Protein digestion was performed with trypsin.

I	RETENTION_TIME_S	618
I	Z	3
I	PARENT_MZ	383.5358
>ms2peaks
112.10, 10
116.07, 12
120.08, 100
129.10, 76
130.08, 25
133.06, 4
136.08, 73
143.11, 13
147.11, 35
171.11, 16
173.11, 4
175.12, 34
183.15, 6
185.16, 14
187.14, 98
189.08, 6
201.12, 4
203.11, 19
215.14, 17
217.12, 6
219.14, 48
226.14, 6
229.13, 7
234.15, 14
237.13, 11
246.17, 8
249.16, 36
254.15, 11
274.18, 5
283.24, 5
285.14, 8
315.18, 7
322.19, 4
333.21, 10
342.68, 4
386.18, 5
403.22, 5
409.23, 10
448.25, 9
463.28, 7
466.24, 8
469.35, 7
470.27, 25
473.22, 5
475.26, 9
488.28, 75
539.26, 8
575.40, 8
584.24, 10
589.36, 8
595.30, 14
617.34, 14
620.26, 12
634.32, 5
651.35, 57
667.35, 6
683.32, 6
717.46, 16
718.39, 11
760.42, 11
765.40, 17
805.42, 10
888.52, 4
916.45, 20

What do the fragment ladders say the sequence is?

Given a precursor m/z of 383.5358 and a charge of 3+, the neutral mass equals 1147.586 Da.

The y-ion series, read from the C-terminus, with a start of 19.018 (water plus a proton):
y1 147.11: +128.09 = K
y2 234.15: +87.04 = S
y3 333.21: +99.06 = V
y4 470.27: +137.06 = H
y5 617.34: +147.07 = F
y6 718.39: +101.05 = T
y7 805.42: +87.03 = S
Step from the final y ion to the whole peptide (MH+): 343.17 = residues left unassigned

Putting the steps together: <343.17>STFHVSK. This is not a full sequence.

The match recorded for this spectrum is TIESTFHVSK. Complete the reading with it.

343.17 Da is TIE, whose residues add up to 343.174.
Its calculated mass is 1147.587 Da, and the precursor gives 1147.586.

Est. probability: 0.99
Peaks accounted for:
| m/z | ion |
|---|---|
| 147.11 | y1 +K |
| 234.15 | y2 +S |
| 333.21 | y3 +V |
| 470.27 | y4 +H |
| 617.34 | y5 +F |
| 718.39 | y6 +T |
| 805.42 | y7 +S |
| 403.22 | y7^2+ |
| 215.14 | b2 +TI |
| 217.12 | y2-NH3 |
| 916.45 | y8-H2O |
| 187.14 | a2 |
| 386.18 | internal-TFH |
| 473.22 | internal-STFH |
| 120.08 | immonium F |